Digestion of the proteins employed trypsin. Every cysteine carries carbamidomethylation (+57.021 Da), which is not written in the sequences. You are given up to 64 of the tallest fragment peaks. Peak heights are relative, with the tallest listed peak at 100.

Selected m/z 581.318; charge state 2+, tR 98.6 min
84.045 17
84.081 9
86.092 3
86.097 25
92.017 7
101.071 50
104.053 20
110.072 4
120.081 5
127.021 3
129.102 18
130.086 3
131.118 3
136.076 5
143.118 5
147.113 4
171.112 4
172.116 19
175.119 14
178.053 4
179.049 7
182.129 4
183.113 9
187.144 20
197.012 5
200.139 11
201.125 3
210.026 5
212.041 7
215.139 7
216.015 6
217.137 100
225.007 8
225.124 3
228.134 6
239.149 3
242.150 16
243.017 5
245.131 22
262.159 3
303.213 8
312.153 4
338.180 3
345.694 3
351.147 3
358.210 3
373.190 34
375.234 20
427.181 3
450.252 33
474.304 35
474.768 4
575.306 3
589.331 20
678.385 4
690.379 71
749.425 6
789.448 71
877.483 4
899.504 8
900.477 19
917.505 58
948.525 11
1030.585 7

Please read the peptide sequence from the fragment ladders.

The precursor ion (m/z 581.318, charge 2+) has a neutral mass of 1160.621 Da.

y-ion series, C-terminus onward, starting at 19.018 (water plus a proton):
y1 175.119: +156.101 = R
y3 375.234: +200.115 = a gap, perhaps L/I + S, or T + V
y4 474.304: +99.070 = V
y5 589.331: +115.027 = D
y6 690.379: +101.048 = T
y7 789.448: +99.069 = V
y8 917.505: +128.057 = Q
y9 1030.585: +113.080 = L/I
Between the last y ion and the whole peptide (MH+): 131.04 = M

Here is the b series, read from the N-terminus and starting from a proton (1.007):
b2 245.131: +244.124 = a gap, perhaps F + P, or L/I + M
b3 373.190: +128.059 = Q

Partial sequence: MLQVTDV<200.115>R. L = Leu or Ile.

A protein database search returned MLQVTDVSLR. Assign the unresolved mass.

200.115: SL, 200.116 by calculation
Calculated mass 1160.622 Da; observed 1160.621 Da.

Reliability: 99%
Assignments: 217.137: a2; 690.379: y6; 789.448: y7; 917.505: y8; 101.071: imm. Q; 474.304: y4; 373.190: b3; 450.252: y8-H2O++; 86.097: imm. L/I; 245.131: b2; 375.234: y3; 589.331: y5; 104.053: imm. M; 900.477: y8-NH3; 84.045: imm. Q-NH3; 242.150: LQ internal; 175.119: y1; 200.139: QV-CO internal; 183.113: VT-H2O internal; 1030.585: y9; 228.134: QV internal; 358.210: y3-NH3; 345.694: y6++; 201.125: VT internal